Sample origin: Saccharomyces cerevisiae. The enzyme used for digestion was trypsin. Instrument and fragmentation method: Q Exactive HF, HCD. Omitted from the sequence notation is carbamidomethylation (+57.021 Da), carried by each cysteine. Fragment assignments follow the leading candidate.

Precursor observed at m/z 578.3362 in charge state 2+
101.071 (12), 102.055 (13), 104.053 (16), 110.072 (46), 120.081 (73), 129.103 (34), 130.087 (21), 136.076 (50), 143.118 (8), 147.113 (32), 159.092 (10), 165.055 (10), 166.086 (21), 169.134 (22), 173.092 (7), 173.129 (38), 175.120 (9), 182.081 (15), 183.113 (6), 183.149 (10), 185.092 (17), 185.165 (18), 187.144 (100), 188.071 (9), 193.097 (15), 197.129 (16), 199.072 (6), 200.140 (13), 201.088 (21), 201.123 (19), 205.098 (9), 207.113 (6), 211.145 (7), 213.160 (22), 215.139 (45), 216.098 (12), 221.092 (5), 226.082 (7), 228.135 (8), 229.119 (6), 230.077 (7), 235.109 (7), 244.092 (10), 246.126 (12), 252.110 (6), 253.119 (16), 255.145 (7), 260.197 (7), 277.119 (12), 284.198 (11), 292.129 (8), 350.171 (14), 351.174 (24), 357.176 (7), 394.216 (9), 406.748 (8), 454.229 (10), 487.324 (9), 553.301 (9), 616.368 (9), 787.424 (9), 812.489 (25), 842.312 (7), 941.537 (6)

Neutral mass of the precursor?
Taking the proton mass 1.00728 off the m/z and then multiplying by 2 gives 1154.658 Da.

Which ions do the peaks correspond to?
147.11 y1+ +K, 260.20 y2+ +L, 487.32 y4+ +QV, 616.37 y5+ +E, 812.49 y7+ +PV, 406.75 y7++, 941.54 y8+ +E, 215.14 b2+ +TL, 129.10 y1-H2O+, 130.09 y1-NH3+, 197.13 b2-H2O+, 187.14 a2+, 357.18 internal VEQ, 454.23 internal PVEQ, 553.30 internal PVEQV, 101.07 Imm-Q, 102.06 Imm-E

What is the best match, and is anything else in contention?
{"TLEPVEQVLK": 0.99}

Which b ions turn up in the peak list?
b2.

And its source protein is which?
Ribosome-associated molecular chaperone SSB2 (SSB2, P40150), residues 316 to 325 (not unique: other genes encoding it, 1).

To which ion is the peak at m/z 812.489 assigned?
mz=812.489; ion=y7+; description=the last 7 residues (PVEQVLK), charge 1+